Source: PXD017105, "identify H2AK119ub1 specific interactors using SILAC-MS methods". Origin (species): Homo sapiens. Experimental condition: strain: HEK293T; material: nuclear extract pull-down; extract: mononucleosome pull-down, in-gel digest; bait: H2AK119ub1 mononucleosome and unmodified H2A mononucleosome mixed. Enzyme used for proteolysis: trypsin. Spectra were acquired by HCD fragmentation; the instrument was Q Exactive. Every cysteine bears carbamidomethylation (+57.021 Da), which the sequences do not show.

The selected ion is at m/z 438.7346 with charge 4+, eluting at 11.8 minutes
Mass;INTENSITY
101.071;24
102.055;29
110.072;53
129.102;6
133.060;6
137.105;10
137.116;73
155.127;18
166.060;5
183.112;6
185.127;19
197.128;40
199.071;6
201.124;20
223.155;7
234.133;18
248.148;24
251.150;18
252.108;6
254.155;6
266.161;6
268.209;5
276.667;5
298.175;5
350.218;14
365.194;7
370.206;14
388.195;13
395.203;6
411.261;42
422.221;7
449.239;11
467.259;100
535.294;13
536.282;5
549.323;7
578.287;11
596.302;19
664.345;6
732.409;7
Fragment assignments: y1 +R(+10.01) 185.127, y3 +GQ 370.206, y4 +P 467.259, y4++ 234.133, y5 +E 596.302, y6 +K(+8.01) 732.409, b3 +VLH 350.218, b5 +NA 535.294, y5-H2O 578.287, y7-H2O++ 422.221, y9-H2O++ 536.282, internal LH-CO 223.155, internal EK(+8.01)-H2O 248.148, internal LH 251.150, internal HN 252.108, internal EK(+8.01) 266.161, internal LHN 365.194, internal EK(+8.01)E 395.203, imm(Q) 101.071, imm(E) 102.055, imm(H) 110.072
Top hit: VLHNAQEVEK(+8.01)EPGQR(+10.01) 99%
Mods: a heavy SILAC label on K10 and a heavy SILAC label on R15 | Molecular formula: C61[13C]12H120N18[15N]6O25 | Protein: DNA ligase 3 (LIG3, P49916) | Protein positions: 454-468 | Taxon: Homo sapiens | Stretches of unproven order: V1-H3, N4-A5, Q6-E9, G13-Q14